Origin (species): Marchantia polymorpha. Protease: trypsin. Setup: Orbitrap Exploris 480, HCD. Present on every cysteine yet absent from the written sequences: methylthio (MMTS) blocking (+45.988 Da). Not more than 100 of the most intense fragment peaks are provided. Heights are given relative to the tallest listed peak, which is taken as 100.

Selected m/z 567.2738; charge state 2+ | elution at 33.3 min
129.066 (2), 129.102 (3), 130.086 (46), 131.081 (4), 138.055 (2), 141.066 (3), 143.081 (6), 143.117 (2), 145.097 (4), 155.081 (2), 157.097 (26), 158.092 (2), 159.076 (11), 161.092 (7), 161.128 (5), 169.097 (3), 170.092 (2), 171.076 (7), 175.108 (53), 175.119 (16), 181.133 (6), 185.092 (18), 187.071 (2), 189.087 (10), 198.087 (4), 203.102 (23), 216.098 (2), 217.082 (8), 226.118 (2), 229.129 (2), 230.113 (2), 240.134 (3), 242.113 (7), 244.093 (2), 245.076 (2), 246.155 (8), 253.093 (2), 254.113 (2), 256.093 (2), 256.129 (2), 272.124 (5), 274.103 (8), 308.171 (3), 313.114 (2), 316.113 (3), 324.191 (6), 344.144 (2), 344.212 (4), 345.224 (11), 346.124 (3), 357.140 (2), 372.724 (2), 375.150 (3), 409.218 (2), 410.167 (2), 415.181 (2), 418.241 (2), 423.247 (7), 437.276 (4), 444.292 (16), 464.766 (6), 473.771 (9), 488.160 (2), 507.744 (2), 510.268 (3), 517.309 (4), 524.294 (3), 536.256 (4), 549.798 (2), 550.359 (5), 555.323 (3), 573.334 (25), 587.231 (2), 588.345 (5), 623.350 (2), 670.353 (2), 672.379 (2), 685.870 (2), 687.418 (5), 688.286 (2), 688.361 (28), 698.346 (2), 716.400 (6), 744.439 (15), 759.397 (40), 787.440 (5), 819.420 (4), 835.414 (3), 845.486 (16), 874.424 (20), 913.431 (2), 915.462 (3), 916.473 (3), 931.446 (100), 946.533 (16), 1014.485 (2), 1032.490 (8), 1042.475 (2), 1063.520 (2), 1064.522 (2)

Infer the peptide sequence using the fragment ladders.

The neutral mass calculated from the precursor m/z 567.2738 and charge 2+ is 1132.533 Da.

The y ladder begins at 19.018 (water plus a proton) and is read from the C-terminus:
y1 175.119: +156.101 = R
y2 246.155: +71.036 = A
y3 345.224: +99.069 = V
y4 444.292: +99.068 = V
y5 573.334: +129.042 = E
y6 688.361: +115.027 = D
y7 759.397: +71.036 = A
y8 874.424: +115.027 = D
y9 931.446: +57.022 = G
y10 1032.490: +101.044 = T
Last y ion to MH+: 101.05 = T

b series | from N-terminus | start H+ (1.007):
b2 203.102: +202.095 = perhaps A + M, or T + T (order unknown)
b4 375.150: +172.048 = perhaps D + G (order unknown)

So the match is TTGDADEVVAR, and its mass works out to 1132.536 Da.

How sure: 0.99
What each peak is:
ion	m/z
internal-TG-CO	131.081
internal-TG-H2O	141.066
y1-NH3	158.092
internal-TG	159.076
a2	175.108
y1	175.119
b2-H2O	185.092
internal-DA	187.071
b2	203.102
internal-DE-CO	217.082
y2-NH3	229.129
b3-H2O	242.113
internal-GDA	244.093
internal-DE	245.076
y2	246.155
internal-TGD-H2O	256.093
internal-TGD	274.103
internal-ADE	316.113
internal-DEV	344.144
y3	345.224
b4-H2O	357.140
b4	375.150
internal-ADEV	415.181
y4	444.292
y10-H2O++	507.744
y5-H2O	555.323
y5	573.334
y6-H2O	670.353
y6	688.361
y7	759.397
y8	874.424
y9-H2O	913.431
y9	931.446
y10-H2O	1014.485
y10	1032.490